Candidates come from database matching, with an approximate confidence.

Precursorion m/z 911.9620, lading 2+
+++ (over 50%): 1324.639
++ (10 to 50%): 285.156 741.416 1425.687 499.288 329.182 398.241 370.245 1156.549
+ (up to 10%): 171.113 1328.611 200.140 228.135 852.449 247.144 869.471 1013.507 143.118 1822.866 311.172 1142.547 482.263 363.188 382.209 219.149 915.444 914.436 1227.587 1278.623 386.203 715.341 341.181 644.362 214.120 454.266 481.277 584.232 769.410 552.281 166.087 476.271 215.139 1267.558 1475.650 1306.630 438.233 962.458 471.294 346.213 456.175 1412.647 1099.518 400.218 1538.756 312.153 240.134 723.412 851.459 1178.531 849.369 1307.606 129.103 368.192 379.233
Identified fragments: 129.103 y1-H2O, 143.118 a2, 171.113 b2, 200.140 internal NI-CO, 214.120 internal VN, 215.139 internal IT, 228.135 internal NI, 285.156 b3, 311.172 internal NIT-H2O, 329.182 internal NIT, 363.188 y3, 370.245 a4, 379.233 internal PPAL, 398.241 b4, 456.175 internal S(+27.99)DQP, 471.294 a5, 476.271 y4, 481.277 b5-H2O, 482.263 b5-NH3, 499.288 b5, 584.232 internal PAGS(+27.99)DQ, 644.362 y6, 741.416 y7, 851.459 y8-H2O, 852.449 y8-NH3, 869.471 y8, 1099.518 y10, 1156.549 y11, 1227.587 y12, 1306.630 y13-H2O, 1307.606 y13-NH3, 1324.639 y13, 1425.687 y14
Ranking:
* AVNITPAGS(+27.99)DQPPALSEK (prob. 85%)
Intensity explained: 77%
Source protein: OPT oligopeptide transporter (SMACR_03063, A0A8S8ZU29)
Residues: 9-26
Precursor neutral mass: 1821.909 Da
Residues whose order the peaks leave open: A1-V2, S9-D10, P13-A14, S16-K18

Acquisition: Source species: Sordaria macrospora. The study asks which proteins interact with the putative nucleoporin POM33 in Sordaria macrospora, and whether it anchors the STRIPAK complex. TagRFP-T pulldowns from a POM33-TagRFP-T complemented deletion strain were compared with a free TagRFP-T control strain, with three biological replicates in two independent experiments, followed by label-free quantification. The sample: material: mycelium; medium: biomalt maize medium (BMM), liquid; time: 3 days growth; extract: anti-TagRFP-T pulldown, in-gel tryptic digest. The protease here was trypsin. Instrument for these spectra: Q Exactive HF. Charge deconvolution was applied to those fragments whose charge was readable.